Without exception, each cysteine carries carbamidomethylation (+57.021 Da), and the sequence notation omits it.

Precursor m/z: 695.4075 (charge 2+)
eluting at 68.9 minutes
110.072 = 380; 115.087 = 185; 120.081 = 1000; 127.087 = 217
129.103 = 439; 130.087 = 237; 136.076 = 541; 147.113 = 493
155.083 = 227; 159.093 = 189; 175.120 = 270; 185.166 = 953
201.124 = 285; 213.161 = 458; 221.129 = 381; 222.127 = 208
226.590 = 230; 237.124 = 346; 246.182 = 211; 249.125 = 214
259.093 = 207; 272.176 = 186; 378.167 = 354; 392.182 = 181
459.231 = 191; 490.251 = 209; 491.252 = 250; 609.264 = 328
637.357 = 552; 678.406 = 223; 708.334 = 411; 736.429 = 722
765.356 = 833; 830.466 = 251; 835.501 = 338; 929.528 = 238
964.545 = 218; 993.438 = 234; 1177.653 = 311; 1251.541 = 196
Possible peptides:
- LVTFVNLIVDEK 90%
PTMs: none | Molecular formula: C65H108N14O19 | Theoretical neutral mass: 1388.7915 Da | Mass error: +6.4 ppm | Explained intensity: 33% | Bond coverage: 5 of 11 | Observed mass: 1388.800 Da | Order taken from the database: L1-V2, T3-F4, N6-I8, V9-E11
Peak identities: 120.081 [immonium F], 185.166 [a2], 147.113 [y1], 213.161 [b2], 129.103 [y1-H2O], 1177.653 [y10], 830.466 [y7], 929.528 [y8], 130.087 [y1-NH3], 490.251 [y4]
Likely co-fragmented peptide: NDIHEVGPMEEVVYDLVK (3+), giving 246.182 [y2], 609.264 [b5], 637.357 [y5], 708.334 [b6], 736.429 [y6], 765.356 [b7], 835.501 [y7], 964.545 [y8], 1251.541 [b11]

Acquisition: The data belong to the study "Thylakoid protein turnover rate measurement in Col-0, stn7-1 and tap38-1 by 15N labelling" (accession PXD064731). Sampled organism(s): Arabidopsis thaliana. The sample: strain: Col-0; genotype: wild type; treatment: 15N metabolic labelling. The protease here was trypsin. The instrument in this experiment was Orbitrap Exploris 240; ions were fragmented by HCD.